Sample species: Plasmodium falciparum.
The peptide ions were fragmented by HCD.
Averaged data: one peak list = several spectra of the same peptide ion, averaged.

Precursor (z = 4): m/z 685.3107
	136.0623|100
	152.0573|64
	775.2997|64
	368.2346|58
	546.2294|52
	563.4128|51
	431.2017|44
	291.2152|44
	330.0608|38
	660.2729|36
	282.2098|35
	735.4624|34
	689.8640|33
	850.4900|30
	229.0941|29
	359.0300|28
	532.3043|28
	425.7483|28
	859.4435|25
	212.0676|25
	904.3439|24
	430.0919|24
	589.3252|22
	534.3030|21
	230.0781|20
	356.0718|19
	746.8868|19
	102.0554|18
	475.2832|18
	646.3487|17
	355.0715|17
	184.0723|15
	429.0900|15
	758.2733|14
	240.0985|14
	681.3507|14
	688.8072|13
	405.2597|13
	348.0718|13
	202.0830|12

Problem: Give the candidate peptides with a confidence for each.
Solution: [+144.1021]-GNDDNDENNNNSNNNVDGDK[+144.1021]K[+144.1021]
Posterior probability: 99%

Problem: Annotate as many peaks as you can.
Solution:
102.0554  imm E
184.0723  internal NS-H2O
202.0830  internal NS
229.0941  internal NN
230.0781  internal ND
282.2098  y2++
291.2152  y1
368.2346  y4++
425.7483  y5++
431.2017  b3
475.2832  y6++
532.3043  y7++
546.2294  b4
563.4128  y2
589.3252  y8++
646.3487  y9++
660.2729  b5
681.3507  y10-NH3++
689.8640  y10++
735.4624  y4
746.8868  y11++
758.2733  b6-NH3
775.2997  b6
850.4900  y5
904.3439  b7

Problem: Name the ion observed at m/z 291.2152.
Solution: The signal at m/z 291.2152 corresponds to y1, namely the last residue (K), charge 1+.

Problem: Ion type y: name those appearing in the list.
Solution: y1, y2, y4, y5, y6, y7, y8, y9, y10 and y11.